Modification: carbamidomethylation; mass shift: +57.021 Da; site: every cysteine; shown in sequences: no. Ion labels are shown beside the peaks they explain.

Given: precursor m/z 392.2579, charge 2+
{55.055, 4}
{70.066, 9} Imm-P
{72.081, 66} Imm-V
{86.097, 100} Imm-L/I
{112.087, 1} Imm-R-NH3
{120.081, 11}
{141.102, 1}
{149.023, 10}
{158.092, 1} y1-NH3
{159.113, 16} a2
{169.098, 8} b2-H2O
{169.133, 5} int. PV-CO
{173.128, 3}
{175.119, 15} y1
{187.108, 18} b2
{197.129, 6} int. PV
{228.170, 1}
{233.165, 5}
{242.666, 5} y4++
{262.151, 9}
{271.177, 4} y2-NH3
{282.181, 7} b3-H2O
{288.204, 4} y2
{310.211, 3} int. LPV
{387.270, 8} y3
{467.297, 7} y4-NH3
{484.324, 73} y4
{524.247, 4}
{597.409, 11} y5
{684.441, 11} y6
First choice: VSLPVLR (almost certain, 98%)
Calculated mass: 782.5014 Da; Backbone bonds with an ion: 6 of 6; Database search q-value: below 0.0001; Observed mass: 782.501 Da

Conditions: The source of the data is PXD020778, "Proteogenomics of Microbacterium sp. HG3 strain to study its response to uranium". The sample comes from Microbacterium sp. Experimental condition: strain: HG3. The proteins underwent trypsin digestion. Spectra were acquired on Q Exactive HF.